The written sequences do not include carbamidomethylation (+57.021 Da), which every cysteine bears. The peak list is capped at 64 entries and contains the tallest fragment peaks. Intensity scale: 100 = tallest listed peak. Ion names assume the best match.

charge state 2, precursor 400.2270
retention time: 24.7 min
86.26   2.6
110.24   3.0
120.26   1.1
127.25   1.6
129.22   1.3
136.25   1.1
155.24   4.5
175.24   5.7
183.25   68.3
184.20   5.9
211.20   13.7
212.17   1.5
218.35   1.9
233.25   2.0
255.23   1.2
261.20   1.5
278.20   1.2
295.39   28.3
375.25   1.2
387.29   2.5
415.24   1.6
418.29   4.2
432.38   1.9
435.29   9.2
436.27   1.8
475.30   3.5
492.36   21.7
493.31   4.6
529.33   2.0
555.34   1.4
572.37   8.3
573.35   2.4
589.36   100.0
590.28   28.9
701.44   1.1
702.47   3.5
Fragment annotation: 175.24 y1 | 435.29 y3 | 492.36 y4 | 589.36 y5 | 295.39 y5^2 | 702.47 y6 | 211.20 b2 | 418.29 y3-NH3 | 475.30 y4-NH3 | 572.37 y5-NH3 | 183.25 a2 | 86.26 Imm-L/I | 436.27 y3 13C | 493.31 y4 13C | 573.35 y5-NH3 13C | 590.28 y5 13C
Possible sequences:
  PLPGPYR [confident, 99%]
PTMs: none
Precursor error: +0.8 ppm
Explained intensity: 89%
Bonds covered: 5 of 6
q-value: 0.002
Termini: one end was not made by the enzyme
Order taken from the database: P5-Y6

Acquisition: Sampled organism(s): Homo sapiens. Conditions of this sample: material: skeletal muscle biopsy; clinical group: healthy (no neuromuscular disorder); extract: whole tissue protein lysate, tryptic digest. The proteins had been digested by trypsin. Spectra were acquired by HCD fragmentation; the instrument was Orbitrap Fusion Lumos. Fragment masses are of low resolution, good to about 0.5 m/z.